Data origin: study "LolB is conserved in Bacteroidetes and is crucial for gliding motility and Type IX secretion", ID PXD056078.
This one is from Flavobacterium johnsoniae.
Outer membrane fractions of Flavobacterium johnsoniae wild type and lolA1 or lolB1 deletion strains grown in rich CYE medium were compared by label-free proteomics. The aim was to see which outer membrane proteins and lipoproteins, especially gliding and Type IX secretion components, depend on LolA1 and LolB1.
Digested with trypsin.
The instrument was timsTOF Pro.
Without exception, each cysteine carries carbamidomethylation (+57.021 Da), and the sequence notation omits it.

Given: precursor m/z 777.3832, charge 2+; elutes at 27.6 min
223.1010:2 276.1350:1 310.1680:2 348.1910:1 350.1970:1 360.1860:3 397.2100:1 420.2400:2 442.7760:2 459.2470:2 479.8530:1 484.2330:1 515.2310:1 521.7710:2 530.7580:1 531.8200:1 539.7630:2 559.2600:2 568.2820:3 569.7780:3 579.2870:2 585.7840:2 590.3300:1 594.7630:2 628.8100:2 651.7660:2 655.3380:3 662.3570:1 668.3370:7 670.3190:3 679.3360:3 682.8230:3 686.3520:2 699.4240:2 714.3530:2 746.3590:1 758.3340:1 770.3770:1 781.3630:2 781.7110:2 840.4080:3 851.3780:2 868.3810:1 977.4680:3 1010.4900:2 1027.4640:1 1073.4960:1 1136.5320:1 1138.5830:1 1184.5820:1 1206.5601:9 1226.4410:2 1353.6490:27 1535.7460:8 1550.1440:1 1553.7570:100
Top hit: SIFAGTHNELSSYK
Confidence: 99%
Share of listed intensity explained: 66%; Backbone bonds with an ion: 8 of 13; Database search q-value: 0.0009
Explained peaks:
276.1350: internal FAG
348.1910: b3
397.2100: y3
484.2330: y4
530.7580: y9-H2O 2+
539.7630: y9 2+
559.2600: y10-H2O 2+
568.2820: y10 2+
579.2870: b11 2+
714.3530: b7
840.4080: y7
977.4680: y8
1206.5601: y11
1353.6490: y12
1553.7570: precursor